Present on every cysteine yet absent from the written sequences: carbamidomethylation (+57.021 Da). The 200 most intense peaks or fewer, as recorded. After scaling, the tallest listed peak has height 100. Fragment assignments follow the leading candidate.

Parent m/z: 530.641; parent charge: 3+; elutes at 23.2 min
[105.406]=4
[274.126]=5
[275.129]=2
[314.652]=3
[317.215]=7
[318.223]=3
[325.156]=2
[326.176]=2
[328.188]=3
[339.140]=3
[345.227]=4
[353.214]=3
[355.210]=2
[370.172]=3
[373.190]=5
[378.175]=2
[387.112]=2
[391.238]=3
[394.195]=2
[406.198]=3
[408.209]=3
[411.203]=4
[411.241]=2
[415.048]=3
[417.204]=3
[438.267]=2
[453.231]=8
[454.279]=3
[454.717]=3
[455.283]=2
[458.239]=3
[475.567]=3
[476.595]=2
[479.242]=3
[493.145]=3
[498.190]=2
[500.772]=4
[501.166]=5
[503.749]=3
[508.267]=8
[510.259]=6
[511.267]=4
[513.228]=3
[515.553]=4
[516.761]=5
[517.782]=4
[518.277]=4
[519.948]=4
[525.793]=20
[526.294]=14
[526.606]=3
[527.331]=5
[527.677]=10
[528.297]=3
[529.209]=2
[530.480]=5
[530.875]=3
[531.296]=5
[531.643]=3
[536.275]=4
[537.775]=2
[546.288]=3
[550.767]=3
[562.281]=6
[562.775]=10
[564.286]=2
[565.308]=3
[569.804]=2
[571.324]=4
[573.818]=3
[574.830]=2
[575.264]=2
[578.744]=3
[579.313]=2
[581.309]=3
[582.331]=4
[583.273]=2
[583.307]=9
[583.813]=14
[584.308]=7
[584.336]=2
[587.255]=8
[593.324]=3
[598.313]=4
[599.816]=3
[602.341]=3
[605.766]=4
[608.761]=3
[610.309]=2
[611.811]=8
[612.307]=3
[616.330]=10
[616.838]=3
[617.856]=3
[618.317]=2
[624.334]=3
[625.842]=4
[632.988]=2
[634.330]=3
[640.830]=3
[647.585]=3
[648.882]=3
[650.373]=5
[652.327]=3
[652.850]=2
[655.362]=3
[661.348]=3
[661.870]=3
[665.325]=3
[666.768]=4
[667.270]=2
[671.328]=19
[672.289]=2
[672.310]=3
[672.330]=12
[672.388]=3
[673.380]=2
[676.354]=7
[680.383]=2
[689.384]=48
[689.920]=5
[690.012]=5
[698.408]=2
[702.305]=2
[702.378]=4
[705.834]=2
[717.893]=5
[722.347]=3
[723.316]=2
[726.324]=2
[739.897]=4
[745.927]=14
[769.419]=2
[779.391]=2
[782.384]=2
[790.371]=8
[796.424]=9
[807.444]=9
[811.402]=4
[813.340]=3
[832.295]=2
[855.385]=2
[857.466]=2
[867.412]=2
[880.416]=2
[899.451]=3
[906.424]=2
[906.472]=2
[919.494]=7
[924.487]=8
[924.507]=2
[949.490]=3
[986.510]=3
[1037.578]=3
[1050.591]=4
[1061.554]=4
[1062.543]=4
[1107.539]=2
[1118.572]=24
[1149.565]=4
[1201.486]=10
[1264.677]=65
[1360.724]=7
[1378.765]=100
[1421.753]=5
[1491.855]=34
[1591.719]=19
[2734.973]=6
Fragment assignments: 317.22 [y3], 328.19 [internal IVD], 454.28 [y4], 458.24 [internal VDSR], 525.79 [y9^2], 526.29 [y9^2+i], 565.31 [y5-NH3], 582.33 [y5], 583.31 [y10^2], 624.33 [y11-NH3^2], 680.38 [y12-H2O^2], 689.38 [y12^2], 745.93 [y13^2], 807.44 [y7], 1050.59 [y9], 1264.68 [y11], 1360.72 [y12-NH3]
Candidate peptides:
- VIIVDSRPQQHGLK: 99%
Mods: none
Calculated mass: 1588.9049 Da
Share of listed intensity explained: 23%
Cleavages seen: 9 of 13
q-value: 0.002
Order not fixed by the main ion series: S6-R7, P8-Q9, G12-K14

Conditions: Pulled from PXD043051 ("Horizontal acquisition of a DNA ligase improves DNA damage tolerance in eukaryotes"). Material from Adineta vaga was analysed. The sample: material: whole animal soluble protein extract. The enzyme used for digestion was trypsin. Instrument | timsTOF Pro.